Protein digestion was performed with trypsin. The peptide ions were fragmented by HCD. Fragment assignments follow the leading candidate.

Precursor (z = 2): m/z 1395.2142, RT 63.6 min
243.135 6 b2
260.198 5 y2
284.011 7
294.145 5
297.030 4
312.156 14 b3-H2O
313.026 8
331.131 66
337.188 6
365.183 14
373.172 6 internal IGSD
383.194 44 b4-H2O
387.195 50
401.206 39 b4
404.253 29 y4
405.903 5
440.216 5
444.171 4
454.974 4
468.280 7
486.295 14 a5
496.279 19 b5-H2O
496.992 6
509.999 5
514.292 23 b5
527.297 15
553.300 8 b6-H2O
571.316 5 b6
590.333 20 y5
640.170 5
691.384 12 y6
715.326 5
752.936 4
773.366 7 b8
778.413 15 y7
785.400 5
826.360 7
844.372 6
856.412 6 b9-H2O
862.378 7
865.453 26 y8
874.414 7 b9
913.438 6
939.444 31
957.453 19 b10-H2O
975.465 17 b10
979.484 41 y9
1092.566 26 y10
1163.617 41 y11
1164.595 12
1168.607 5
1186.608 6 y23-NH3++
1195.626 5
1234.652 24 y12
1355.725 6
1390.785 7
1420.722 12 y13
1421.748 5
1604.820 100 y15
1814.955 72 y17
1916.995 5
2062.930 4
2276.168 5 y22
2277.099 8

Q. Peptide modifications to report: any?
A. No, none to report.

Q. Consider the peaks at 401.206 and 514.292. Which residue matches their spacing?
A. Here the gap is 113.086, a match for leucine or isoleucine (L/I) with its residue mass of 113.084.

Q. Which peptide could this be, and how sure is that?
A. ELSAIGSDTTPLPSWAALNSSTWGSLK, very high

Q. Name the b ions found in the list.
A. b2, b4, b5, b6, b8, b9 and b10.